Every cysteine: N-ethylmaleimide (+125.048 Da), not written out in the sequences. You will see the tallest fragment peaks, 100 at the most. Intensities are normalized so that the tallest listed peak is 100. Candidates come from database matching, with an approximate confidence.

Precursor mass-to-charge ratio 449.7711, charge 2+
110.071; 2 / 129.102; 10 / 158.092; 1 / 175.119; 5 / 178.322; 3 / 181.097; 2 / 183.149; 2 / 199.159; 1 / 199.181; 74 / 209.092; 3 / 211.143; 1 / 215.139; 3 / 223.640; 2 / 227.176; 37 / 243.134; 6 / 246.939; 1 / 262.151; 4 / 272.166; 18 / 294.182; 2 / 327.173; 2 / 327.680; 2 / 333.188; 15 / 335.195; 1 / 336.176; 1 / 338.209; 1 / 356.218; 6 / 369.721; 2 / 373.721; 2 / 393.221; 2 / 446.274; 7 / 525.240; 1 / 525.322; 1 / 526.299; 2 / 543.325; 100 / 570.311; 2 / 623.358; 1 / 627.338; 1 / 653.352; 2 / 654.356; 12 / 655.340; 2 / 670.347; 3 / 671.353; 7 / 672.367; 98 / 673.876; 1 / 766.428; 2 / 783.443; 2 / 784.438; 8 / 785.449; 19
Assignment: LLEPIASR (65%); else IIEPIASR (35%)
Mass alone cannot separate the I and L versions.
Neutral mass: 897.528 Da
Assigned peaks (top candidate):
| m/z | ion |
|---|---|
| 175.119 | y1 |
| 262.151 | y2 |
| 333.188 | y3 |
| 446.274 | y4 |
| 223.640 | y4^2 |
| 543.325 | y5 |
| 272.166 | y5^2 |
| 672.367 | y6 |
| 785.449 | y7 |
| 227.176 | b2 |
| 356.218 | b3 |
| 158.092 | y1-NH3 |
| 526.299 | y5-NH3 |
| 654.356 | y6-H2O |
| 655.340 | y6-NH3 |
| 327.680 | y6-H2O^2 |
| 338.209 | b3-H2O |
| 199.181 | a2 |
| 183.149 | int. PI-CO |
| 211.143 | int. PI |
| 215.139 | int. LE-CO |
| 243.134 | int. LE |

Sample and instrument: Species in the dataset: Yarrowia lipolytica and Rhodotorula toruloides. The sample: strain: IFO0880; material: cells; method: label-free data-dependent acquisition, Orbitrap Fusion Lumos. Proteins were cut into peptides with trypsin. Peptides were fragmented with HCD.